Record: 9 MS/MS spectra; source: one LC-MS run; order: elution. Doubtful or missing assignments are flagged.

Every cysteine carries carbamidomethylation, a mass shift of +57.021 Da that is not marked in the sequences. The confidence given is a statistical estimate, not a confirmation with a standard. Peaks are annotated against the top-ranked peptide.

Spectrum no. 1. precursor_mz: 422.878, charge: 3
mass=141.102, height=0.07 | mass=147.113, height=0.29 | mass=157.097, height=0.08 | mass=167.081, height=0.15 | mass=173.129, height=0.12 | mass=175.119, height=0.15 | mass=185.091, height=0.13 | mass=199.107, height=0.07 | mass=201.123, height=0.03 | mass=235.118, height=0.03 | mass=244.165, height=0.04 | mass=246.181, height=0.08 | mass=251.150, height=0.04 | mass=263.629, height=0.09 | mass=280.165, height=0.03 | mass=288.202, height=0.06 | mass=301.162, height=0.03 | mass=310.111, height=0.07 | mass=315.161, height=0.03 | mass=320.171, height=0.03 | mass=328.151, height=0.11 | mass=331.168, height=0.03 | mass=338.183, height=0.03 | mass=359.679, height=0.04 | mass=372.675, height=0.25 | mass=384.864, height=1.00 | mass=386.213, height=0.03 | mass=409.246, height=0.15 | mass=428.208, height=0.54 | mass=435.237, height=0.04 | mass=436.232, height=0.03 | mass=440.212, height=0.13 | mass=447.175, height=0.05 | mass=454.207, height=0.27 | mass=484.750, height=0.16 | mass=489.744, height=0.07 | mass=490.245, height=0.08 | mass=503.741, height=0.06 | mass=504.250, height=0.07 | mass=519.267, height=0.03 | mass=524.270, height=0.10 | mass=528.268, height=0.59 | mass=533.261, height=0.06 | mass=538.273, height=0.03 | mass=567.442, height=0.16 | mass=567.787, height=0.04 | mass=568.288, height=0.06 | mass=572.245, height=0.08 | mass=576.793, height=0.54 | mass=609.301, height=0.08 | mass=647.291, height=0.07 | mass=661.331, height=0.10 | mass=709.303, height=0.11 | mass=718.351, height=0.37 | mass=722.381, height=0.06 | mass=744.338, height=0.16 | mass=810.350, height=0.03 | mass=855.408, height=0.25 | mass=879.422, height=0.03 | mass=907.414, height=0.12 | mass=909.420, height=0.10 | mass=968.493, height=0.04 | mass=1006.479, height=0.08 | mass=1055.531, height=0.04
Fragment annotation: {"147.113": "y1", "246.181": "y2", "409.246": "y3", "524.270": "y4", "661.331": "y5", "331.168": "y5(2+)", "718.351": "y6", "359.679": "y6(2+)", "855.408": "y7", "428.208": "y7(2+)", "968.493": "y8", "484.750": "y8(2+)", "1055.531": "y9", "528.268": "y9(2+)", "576.793": "y10(2+)", "384.864": "y10(3+)", "567.787": "y10-H2O(2+)", "157.097": "PS-CO internal", "167.081": "PS-H2O internal", "173.129": "SI-CO internal", "185.091": "PS internal", "201.123": "SI internal", "251.150": "IH internal", "320.171": "SIH-H2O internal", "338.183": "SIH internal", "435.237": "PSIH internal", "447.175": "HGHD internal"}
Candidate: [Carbamyl]-APSIHGHDYVK [99%]

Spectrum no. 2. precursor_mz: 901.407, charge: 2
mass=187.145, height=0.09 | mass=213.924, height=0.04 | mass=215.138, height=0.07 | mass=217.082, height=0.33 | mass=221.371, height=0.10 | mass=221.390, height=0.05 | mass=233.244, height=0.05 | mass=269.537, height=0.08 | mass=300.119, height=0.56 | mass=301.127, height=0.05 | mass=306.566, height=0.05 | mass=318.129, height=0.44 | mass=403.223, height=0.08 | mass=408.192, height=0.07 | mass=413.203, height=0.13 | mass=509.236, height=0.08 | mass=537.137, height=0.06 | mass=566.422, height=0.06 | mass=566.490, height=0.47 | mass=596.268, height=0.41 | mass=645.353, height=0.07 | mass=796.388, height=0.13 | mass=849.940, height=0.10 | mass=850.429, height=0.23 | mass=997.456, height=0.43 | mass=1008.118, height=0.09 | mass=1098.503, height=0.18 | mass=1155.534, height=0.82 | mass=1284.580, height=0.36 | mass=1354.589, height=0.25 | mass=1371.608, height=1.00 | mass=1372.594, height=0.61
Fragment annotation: {"408.192": "y3", "509.236": "y4", "596.268": "y5", "796.388": "y7", "997.456": "y9", "1098.503": "y10", "1155.534": "y11", "1284.580": "y12", "1371.608": "y13", "217.082": "b2", "318.129": "b3", "1354.589": "y13-NH3", "300.119": "b3-H2O", "413.203": "b4-H2O", "187.145": "TI-CO internal", "215.138": "TI internal"}
Candidate: SETISEGTSNSLSTCTK [99%]

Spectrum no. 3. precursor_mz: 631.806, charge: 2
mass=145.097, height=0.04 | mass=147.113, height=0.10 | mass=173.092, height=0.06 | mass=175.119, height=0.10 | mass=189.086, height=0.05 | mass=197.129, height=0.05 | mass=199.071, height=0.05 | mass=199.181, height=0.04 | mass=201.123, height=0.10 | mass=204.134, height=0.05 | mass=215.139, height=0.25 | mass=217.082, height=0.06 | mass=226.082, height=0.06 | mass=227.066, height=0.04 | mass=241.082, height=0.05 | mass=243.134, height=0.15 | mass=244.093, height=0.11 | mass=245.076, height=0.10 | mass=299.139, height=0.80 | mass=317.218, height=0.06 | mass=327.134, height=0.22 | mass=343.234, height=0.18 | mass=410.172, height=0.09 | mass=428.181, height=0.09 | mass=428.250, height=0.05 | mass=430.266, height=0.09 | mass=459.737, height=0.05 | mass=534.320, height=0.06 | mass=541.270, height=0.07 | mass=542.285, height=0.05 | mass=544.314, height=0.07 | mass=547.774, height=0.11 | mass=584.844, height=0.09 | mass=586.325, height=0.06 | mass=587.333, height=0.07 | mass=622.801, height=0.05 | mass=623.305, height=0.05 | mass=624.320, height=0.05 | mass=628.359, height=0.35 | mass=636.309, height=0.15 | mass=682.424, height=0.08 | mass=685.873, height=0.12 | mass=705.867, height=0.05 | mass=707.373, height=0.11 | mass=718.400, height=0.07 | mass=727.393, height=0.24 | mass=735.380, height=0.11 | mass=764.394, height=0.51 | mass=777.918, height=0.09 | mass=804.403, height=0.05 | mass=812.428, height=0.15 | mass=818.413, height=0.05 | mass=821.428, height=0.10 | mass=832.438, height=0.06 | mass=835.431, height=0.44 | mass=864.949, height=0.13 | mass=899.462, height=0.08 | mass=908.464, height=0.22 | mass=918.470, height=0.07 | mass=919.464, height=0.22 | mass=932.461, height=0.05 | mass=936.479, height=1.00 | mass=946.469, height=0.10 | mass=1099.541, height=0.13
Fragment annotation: {"147.113": "y1", "343.234": "y3", "430.266": "y4", "544.314": "y5", "707.373": "y6", "764.394": "y7", "835.431": "y8", "936.479": "y9", "1099.541": "y10", "327.134": "b2", "428.181": "b3", "918.470": "y9-H2O", "459.737": "y9-H2O(2+)", "541.270": "y10-H2O(2+)", "410.172": "b3-H2O", "299.139": "a2", "622.801": "parent-H2O(2+)", "145.097": "TA-CO internal", "173.092": "TA internal", "197.129": "PV internal", "623.305": "parent-H2O(2+) M+1"}
Candidate: YYTAGYNSPVK [99%]

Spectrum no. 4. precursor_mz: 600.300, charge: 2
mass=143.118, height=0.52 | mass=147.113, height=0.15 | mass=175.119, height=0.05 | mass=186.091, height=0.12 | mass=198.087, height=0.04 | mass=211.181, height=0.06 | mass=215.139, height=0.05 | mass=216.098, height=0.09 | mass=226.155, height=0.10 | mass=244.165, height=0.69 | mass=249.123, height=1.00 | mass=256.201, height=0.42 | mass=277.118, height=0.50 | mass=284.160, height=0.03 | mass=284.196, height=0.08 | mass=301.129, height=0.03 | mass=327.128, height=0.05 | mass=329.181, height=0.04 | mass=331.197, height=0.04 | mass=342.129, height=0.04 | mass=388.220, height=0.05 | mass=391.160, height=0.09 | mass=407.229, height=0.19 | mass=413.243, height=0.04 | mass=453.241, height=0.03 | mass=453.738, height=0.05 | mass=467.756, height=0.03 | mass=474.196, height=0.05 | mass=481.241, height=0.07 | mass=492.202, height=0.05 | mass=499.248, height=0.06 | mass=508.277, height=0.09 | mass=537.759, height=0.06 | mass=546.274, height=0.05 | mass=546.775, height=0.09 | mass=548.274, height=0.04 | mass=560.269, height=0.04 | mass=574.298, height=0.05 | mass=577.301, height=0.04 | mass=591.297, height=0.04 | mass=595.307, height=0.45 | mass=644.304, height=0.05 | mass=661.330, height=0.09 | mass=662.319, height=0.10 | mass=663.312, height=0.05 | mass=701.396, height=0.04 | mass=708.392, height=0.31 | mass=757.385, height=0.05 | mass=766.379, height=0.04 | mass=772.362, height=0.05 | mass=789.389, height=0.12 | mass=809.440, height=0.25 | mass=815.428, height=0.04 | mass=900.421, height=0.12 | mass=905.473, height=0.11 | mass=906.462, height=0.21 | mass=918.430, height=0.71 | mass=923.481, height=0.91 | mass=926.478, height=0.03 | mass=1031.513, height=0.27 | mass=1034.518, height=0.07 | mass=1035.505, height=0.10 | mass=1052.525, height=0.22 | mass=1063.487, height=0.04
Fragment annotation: {"147.113": "y1", "244.165": "y2", "407.229": "y3", "508.277": "y4", "595.307": "y5", "708.392": "y6", "809.440": "y7", "923.481": "y8", "1052.525": "y9", "277.118": "b2", "391.160": "b3", "226.155": "y2-H2O", "577.301": "y5-H2O", "905.473": "y8-H2O", "906.462": "y8-NH3", "453.241": "y8-H2O(2+)", "1034.518": "y9-H2O", "1035.505": "y9-NH3", "474.196": "b4-H2O", "249.123": "a2", "591.297": "parent-H2O(2+)", "198.087": "NT-H2O internal", "215.139": "TL internal", "216.098": "NT internal", "329.181": "NTL internal"}
Candidate: FENTLSTYPK [99%]

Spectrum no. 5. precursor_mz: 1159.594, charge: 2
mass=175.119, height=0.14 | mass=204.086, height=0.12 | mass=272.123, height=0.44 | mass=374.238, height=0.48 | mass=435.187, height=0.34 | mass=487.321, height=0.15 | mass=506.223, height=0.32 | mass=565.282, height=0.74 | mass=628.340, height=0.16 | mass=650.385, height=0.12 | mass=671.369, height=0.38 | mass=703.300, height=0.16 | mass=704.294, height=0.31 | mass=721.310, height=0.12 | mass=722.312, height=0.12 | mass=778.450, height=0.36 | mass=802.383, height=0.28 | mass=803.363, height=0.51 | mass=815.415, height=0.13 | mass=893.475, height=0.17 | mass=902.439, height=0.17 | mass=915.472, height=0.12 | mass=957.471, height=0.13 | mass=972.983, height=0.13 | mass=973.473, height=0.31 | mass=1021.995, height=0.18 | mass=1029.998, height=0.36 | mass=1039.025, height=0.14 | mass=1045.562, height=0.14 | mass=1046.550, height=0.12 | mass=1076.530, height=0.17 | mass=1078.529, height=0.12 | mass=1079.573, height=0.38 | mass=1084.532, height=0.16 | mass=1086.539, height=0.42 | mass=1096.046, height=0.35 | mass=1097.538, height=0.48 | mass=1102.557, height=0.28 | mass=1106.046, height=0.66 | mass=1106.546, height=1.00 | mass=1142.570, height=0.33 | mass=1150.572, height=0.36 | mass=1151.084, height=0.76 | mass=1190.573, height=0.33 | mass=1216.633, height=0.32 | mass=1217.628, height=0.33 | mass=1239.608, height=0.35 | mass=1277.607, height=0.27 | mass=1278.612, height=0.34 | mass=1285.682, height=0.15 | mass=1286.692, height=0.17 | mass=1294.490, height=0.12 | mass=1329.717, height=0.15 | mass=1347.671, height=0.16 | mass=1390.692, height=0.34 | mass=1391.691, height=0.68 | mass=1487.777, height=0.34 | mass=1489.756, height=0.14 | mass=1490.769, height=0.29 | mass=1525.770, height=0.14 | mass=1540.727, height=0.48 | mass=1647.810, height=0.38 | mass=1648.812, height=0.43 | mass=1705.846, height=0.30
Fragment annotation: {"374.238": "y3", "487.321": "y4", "650.385": "y5", "778.450": "y6", "893.475": "y7", "1079.573": "y9", "1216.633": "y10", "1329.717": "y11", "1487.777": "y13", "1647.810": "y14", "671.369": "b6", "1102.557": "b10", "1239.608": "b11", "1540.727": "b14", "972.983": "b17(2+)", "1029.998": "b18(2+)", "1086.539": "b19(2+)", "815.415": "y14-H2O(2+)", "915.472": "y16-H2O(2+)", "1084.532": "b10-H2O", "1150.572": "parent-H2O(2+)", "1151.084": "parent-NH3(2+)", "506.223": "VDQY internal", "1217.628": "y10 M+1", "1648.812": "y14 M+1"}
Candidate: KNDLSICGTLHSVDQYLNIK [99%]

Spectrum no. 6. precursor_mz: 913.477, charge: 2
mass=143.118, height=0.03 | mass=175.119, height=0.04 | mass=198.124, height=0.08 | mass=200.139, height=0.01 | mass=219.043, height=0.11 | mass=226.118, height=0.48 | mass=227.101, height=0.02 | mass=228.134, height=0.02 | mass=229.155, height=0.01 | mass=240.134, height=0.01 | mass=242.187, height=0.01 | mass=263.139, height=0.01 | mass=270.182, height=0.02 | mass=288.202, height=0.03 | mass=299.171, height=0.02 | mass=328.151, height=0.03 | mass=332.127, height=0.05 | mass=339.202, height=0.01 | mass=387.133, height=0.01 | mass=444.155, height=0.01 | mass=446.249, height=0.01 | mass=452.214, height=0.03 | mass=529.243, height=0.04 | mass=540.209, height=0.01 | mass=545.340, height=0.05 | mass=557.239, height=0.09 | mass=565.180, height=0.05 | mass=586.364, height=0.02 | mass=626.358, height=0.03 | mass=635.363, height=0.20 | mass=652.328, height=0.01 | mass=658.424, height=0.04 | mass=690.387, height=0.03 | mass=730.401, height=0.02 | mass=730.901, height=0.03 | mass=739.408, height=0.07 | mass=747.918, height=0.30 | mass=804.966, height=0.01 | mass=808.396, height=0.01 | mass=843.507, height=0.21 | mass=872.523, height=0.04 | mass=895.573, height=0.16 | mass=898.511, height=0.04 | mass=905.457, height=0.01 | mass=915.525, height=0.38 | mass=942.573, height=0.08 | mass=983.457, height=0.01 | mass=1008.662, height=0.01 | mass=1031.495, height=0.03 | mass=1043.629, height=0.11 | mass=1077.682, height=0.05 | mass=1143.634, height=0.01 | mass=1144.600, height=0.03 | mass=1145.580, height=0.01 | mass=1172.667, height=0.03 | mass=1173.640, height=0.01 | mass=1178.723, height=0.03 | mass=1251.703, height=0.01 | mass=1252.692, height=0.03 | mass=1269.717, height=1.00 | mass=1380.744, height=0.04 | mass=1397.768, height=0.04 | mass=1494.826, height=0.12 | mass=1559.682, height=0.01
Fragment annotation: {"175.119": "y1", "288.202": "y2", "545.340": "y5", "658.424": "y6", "843.507": "y8", "942.573": "y9", "1043.629": "y10", "1172.667": "y11", "1269.717": "y12", "635.363": "y12(2+)", "557.239": "b5", "983.457": "b9", "1251.703": "y12-H2O", "1252.692": "y12-NH3", "626.358": "y12-H2O(2+)", "1380.744": "y13-H2O", "739.408": "y14-H2O(2+)", "540.209": "b5-NH3", "529.243": "a5", "227.101": "PQ[Deamidated] internal", "299.171": "GQL internal", "328.151": "PET internal"}
Candidate: CGLPQ[Deamidated]PETVGQLGTVLR [75%]; alternatively CGLPQPETVGQLGTVLR via the M+1 peak [25%]

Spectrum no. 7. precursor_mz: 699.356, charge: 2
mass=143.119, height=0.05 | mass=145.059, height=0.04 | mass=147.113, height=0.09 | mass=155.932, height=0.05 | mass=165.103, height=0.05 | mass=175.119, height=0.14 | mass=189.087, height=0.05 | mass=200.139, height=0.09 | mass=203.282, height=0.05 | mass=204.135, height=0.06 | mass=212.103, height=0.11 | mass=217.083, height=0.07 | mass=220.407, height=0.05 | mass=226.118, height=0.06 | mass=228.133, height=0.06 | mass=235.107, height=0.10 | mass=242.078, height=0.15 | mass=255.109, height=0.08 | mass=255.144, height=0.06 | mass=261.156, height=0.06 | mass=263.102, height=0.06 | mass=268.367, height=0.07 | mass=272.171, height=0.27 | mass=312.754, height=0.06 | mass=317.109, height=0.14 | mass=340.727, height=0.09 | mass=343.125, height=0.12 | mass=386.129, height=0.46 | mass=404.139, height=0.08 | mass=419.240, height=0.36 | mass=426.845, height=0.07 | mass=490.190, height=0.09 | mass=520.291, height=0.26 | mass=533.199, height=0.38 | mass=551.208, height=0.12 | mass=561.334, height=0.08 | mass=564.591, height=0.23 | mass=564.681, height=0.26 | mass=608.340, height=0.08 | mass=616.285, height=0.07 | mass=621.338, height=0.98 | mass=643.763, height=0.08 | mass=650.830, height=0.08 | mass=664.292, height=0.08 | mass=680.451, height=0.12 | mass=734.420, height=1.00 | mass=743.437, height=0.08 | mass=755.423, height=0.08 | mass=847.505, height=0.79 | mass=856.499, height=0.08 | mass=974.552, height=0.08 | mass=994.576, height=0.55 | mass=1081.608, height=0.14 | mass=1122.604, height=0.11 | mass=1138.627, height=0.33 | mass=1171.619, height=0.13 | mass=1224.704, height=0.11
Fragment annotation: {"175.119": "y1", "272.171": "y2", "419.240": "y3", "520.291": "y4", "621.338": "y5", "734.420": "y6", "847.505": "y7", "994.576": "y8", "1081.608": "y9", "1138.627": "y10", "317.109": "b3", "404.139": "b4", "551.208": "b5", "664.292": "b6", "255.144": "y2-NH3", "242.078": "b2-H2O", "386.129": "b4-H2O", "533.199": "b5-H2O", "145.059": "GS internal", "235.107": "SF internal"}
Candidate: [Carbamyl]-SEGSFLLTTFPR [99%]

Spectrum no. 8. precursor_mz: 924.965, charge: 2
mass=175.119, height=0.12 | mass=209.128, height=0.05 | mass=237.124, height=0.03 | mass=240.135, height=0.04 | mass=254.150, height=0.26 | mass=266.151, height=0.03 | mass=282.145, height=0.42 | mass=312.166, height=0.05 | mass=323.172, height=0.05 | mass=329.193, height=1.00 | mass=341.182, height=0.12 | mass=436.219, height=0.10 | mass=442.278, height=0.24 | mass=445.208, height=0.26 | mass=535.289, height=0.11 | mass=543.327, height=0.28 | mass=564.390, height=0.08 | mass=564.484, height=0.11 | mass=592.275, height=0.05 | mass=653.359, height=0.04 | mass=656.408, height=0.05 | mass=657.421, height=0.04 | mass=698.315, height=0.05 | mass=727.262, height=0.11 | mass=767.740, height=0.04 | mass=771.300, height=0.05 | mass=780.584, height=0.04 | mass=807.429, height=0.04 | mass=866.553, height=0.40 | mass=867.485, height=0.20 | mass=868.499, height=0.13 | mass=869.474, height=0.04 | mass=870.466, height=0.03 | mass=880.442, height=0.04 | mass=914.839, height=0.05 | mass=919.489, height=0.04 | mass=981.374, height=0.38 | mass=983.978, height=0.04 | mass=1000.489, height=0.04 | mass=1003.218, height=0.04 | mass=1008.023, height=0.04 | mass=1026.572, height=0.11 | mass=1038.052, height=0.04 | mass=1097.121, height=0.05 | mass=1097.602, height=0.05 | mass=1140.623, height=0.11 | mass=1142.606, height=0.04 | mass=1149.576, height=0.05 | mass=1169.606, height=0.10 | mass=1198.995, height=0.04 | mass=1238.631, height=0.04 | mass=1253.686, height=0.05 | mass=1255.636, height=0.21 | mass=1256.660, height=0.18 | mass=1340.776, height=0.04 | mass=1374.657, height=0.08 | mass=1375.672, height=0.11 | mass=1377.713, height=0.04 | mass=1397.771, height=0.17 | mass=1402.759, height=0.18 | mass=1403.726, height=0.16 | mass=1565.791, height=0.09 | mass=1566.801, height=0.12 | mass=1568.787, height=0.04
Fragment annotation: {"175.119": "y1", "329.193": "y3", "442.278": "y4", "543.327": "y5", "656.408": "y6", "866.553": "y8", "1026.572": "y9", "1140.623": "y10", "1255.636": "y11", "1565.791": "y13", "312.166": "y3-NH3", "1238.631": "y11-NH3", "266.151": "b2-H2O", "1566.801": "y13 M+1"}
Candidate: [Acetyl]-QIYFDNCPLLTIPGR [90%]

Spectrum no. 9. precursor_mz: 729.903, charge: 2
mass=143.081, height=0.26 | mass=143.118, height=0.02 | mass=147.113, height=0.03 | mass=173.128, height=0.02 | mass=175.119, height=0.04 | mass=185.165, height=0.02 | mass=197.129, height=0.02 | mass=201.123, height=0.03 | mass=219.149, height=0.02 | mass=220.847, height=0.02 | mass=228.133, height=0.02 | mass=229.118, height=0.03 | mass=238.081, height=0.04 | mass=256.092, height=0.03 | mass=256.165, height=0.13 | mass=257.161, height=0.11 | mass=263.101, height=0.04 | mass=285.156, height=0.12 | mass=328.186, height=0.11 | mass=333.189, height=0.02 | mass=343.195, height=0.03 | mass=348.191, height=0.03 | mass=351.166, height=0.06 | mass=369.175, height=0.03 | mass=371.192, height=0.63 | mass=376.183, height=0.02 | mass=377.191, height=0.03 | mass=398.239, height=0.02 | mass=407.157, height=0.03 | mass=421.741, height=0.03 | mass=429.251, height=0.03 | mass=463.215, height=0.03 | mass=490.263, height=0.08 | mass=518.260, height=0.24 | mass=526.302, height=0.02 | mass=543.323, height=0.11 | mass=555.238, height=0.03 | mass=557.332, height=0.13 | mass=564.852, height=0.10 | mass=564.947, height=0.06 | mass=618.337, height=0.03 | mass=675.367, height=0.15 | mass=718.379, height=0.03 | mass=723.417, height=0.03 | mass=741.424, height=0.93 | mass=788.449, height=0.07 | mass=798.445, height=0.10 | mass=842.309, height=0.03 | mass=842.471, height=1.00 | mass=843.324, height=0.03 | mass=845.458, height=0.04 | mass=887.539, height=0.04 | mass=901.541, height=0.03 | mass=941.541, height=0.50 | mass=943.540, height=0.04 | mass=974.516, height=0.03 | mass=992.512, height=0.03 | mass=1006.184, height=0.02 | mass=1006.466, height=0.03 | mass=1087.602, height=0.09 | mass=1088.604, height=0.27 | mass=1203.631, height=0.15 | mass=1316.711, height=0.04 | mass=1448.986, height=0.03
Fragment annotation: {"175.119": "y1", "333.189": "y3", "543.323": "y5", "741.424": "y7", "842.471": "y8", "421.741": "y8(2+)", "941.541": "y9", "1088.604": "y10", "1203.631": "y11", "1316.711": "y12", "143.081": "b1", "256.165": "b2", "371.192": "b3", "518.260": "b4", "718.379": "b6", "526.302": "y5-NH3", "723.417": "y7-H2O", "343.195": "a3", "490.263": "a4", "173.128": "VT-CO internal", "201.123": "VT internal", "229.118": "LD internal", "263.101": "DF internal", "348.191": "FVT internal", "376.183": "LDF internal", "463.215": "DFVT internal"}
Candidate: [Carbamyl]-VLDFVTPTPLGTR [99%]

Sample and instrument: The sample derives from Homo sapiens. Sample details: strain: NB4; material: cells; medium: RPMI-1640; method: label-free nanoLC-MS/MS, Q Exactive, Top10 HCD. The experiment used HCD for fragmentation.